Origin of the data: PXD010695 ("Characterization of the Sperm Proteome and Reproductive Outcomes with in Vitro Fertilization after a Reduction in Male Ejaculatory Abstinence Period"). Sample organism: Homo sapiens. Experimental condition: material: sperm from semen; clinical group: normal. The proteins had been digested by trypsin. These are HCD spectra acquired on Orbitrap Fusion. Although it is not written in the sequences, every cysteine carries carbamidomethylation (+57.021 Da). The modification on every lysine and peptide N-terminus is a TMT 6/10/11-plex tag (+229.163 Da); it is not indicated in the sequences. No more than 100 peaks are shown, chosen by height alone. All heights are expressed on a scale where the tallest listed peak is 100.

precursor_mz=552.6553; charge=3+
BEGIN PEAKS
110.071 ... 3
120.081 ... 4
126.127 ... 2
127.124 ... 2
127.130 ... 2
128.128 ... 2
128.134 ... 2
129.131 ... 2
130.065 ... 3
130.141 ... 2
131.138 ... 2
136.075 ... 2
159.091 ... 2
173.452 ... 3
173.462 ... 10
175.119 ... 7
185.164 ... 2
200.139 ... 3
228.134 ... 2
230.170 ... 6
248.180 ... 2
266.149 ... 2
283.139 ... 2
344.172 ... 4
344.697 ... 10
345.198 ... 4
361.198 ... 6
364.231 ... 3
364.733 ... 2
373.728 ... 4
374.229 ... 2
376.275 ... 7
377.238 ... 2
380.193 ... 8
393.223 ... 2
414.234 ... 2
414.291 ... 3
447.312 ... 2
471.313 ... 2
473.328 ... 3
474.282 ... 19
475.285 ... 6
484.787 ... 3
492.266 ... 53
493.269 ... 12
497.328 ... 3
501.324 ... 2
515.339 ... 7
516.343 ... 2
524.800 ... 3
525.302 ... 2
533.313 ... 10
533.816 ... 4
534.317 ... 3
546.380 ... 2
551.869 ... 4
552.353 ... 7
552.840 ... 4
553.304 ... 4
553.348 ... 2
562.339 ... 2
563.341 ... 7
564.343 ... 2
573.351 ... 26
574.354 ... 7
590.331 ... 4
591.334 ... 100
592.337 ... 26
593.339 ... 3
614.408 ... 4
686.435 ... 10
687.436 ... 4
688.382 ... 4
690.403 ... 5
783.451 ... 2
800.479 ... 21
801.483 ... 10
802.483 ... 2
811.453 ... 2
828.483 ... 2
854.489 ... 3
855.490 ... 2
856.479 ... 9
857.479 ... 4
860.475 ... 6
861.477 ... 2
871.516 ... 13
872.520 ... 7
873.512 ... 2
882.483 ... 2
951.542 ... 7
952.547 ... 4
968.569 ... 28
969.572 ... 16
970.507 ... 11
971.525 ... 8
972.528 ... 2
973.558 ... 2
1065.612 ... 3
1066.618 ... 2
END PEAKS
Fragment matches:
ion	m/z
y(1)	175.119
y(2)	361.198
y(3)	474.282
y(4)	573.351
y(5)	686.435
y(6)	800.479
y(7)	871.516
y(8)	968.569
y(8)^2	484.787
y(9)	1065.612
y(9)^2	533.313
b(1)	377.238
b(2)	492.266
b(3)	591.334
b(4)	688.382
b(6)	856.479
y(2)-NH3	344.172
y(6)-NH3	783.451
y(7)-NH3	854.489
y(8)-NH3	951.542
y(9)-NH3^2	524.800
a(3)	563.341
precursor^2	828.483
int(NL-CO)	200.139
int(NL)	228.134
int(PPA)	266.149
int(PAN)	283.139
int(PPAN)	380.193
immonium F	120.081
immonium W	159.091
cleaved tag	230.170
reporter	126.127
reporter	127.124
reporter	127.130
reporter	128.128
reporter	128.134
reporter	129.131
reporter	130.141
reporter	131.138
y(3) iso1	475.285
b(2) iso1	493.269
y(9)-NH3^2 iso1	525.302
y(9)^2 iso1	533.816
y(9)^2 iso2	534.317
a(3) iso1	564.343
y(4) iso1	574.354
b(3) iso1	592.337
b(3) iso2	593.339
y(5) iso1	687.436
y(6) iso1	801.483
y(6) iso2	802.483
y(7)-NH3 iso1	855.490
b(6) iso1	857.479
y(7) iso1	872.520
y(8)-NH3 iso1	952.547
y(8) iso1	969.572
y(9) iso1	1066.618
Suggested sequence: FDVPPANLVLWR, probability 99%
Molecular formula: C77[13C]4H123N18[15N]O18; Mass error: +2.6 ppm; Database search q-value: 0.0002; Organism: Homo sapiens; Observed mass: 1654.944 Da